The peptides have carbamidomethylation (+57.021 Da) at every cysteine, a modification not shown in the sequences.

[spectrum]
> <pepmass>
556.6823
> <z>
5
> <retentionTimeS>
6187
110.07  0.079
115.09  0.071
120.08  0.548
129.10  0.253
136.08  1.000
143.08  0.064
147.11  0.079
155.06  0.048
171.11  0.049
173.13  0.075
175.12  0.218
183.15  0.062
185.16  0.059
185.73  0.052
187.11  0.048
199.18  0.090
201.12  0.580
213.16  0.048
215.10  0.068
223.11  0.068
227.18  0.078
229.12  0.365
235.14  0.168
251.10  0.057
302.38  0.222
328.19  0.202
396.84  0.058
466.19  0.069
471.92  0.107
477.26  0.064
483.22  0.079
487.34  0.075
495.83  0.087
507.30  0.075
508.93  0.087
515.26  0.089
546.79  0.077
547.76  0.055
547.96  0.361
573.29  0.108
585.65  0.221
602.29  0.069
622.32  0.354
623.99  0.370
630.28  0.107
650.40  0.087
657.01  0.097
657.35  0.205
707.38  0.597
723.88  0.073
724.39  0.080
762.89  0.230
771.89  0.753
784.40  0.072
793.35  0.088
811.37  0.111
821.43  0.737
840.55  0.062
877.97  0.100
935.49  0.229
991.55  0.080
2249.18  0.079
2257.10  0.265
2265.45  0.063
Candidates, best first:
1. LGEGGFSYVDLVEGLHDGHFYALKR (99%)
Formula: C128H187N33O37; Cleavages seen: 12 of 24; Protein: Serine/threonine-protein kinase 16 (STK16, O75716); Protein positions: 26-50; Organism: Homo sapiens; Neutral mass: 2778.375 Da
Marked peaks: immonium H = 110.07, immonium F = 120.08, immonium Y = 136.08, b2 = 171.11, y1 = 175.12, LV-28 internal = 185.16, VD-28 internal = 187.11, DL-28 internal = 201.12, LV internal = 213.16, VD internal = 215.10, SY-28 internal = 223.11, DL internal = 229.12, SY internal = 251.10, VDL internal = 328.19, y12^3 = 471.92, y4 = 487.34, y14^3 = 547.96, y15^3 = 585.65, y10^2 = 622.32, y16^3 = 623.99, b7-18 = 630.28, y5 = 650.40, y17^3 = 657.01, y17^3 M+1 = 657.35, y12^2 = 707.38, y13-18^2 = 762.89, y13^2 = 771.89, b8-18 = 793.35, b8 = 811.37, y14^2 = 821.43, y15^2 = 877.97, y16^2 = 935.49, y8 = 991.55

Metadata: Biological source: Homo sapiens. Sample details: material: cultured breast cancer cells. Digestion: trypsin. The technique used to fragment the peptides was HCD.